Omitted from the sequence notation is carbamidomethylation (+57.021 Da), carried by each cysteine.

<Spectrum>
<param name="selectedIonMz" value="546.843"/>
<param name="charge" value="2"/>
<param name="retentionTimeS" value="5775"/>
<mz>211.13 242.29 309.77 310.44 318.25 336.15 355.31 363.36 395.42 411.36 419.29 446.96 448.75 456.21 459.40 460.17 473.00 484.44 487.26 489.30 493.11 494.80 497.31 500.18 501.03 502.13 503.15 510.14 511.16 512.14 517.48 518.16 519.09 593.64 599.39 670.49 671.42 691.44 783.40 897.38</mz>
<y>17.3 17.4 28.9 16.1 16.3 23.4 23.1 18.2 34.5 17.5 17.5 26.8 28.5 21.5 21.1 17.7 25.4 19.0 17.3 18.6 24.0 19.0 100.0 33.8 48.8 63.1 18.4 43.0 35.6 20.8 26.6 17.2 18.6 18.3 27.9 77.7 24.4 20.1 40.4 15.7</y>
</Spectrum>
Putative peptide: VPLIAPDVLR, probability 99%
PTMs: none | Monoisotopic mass: 1091.6703 Da | Share of listed intensity explained: 35% | Bonds covered: 6 of 9 | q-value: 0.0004 | Precursor neutral mass: 1091.671 Da | Order taken from the database: D7-R10
Ions assigned:
502.13 → y(4)
599.39 → y(5)
670.49 → y(6)
783.40 → y(7)
448.75 → y(8)^2+
497.31 → y(9)^2+
310.44 → b(3)
503.15 → y(4) isotope
671.42 → y(6) isotope

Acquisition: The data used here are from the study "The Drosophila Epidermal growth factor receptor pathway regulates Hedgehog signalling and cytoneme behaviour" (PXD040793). Sample source (organism): Drosophila melanogaster. Sample details: material: whole larvae; genotype: act-Gal4, Gal80ts > UAS-RFP; treatment: RFP-Trap pull-down of RFP alone (control); time: 18 h transgene expression; extract: RFP-Trap immunoprecipitate. Digestion enzyme: trypsin. For these measurements the instrument was LTQ Orbitrap Velos and fragmentation was done by CID. The fragment scans are low resolution (about ±0.5 m/z).